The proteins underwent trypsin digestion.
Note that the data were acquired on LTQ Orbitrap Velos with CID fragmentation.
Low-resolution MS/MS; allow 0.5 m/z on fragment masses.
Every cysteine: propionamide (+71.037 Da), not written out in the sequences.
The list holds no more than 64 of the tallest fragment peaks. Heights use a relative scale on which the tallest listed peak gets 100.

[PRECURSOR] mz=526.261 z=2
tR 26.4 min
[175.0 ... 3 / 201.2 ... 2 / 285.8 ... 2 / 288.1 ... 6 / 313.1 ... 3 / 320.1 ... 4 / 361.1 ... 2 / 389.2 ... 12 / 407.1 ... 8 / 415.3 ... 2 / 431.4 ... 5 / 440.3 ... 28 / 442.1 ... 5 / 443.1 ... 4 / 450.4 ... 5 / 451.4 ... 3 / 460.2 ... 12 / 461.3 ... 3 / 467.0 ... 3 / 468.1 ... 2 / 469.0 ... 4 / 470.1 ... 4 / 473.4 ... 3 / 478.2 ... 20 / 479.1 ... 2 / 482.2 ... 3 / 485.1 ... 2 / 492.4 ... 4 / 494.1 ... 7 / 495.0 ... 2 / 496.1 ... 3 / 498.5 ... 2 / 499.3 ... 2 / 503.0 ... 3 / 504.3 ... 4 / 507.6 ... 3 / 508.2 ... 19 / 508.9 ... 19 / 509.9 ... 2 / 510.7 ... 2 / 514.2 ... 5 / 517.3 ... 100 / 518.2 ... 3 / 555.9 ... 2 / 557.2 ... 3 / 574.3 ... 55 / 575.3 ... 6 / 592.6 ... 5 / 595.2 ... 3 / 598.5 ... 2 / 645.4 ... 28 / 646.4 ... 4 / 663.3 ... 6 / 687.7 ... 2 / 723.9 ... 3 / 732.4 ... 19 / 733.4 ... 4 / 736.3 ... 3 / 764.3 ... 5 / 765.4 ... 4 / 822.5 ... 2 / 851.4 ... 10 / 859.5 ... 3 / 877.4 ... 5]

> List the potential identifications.
GDFSAGQTLR (99%)

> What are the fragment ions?
y1 +R	175.0
y2 +L	288.1
y3 +T	389.2
y5 +GQ	574.3
y6 +A	645.4
y7 +S	732.4
y8²⁺ +F	440.3
b3 +GDF	320.1
b4 +S	407.1
b5 +A	478.2
b7 +GQ	663.3
b8 +T	764.3
b9 +L	877.4
y5-NH3	557.2
b5-H2O	460.2
b9-H2O	859.5
a8	736.3
b5-H2O 13C	461.3
b5 13C	479.1
y5 13C	575.3
y6 13C	646.4
y7 13C	733.4

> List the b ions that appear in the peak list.
b3, b4, b5, b7, b8 and b9.

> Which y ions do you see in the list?
y1, y2, y3, y5, y6, y7 and y8.

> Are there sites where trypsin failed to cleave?
It has none.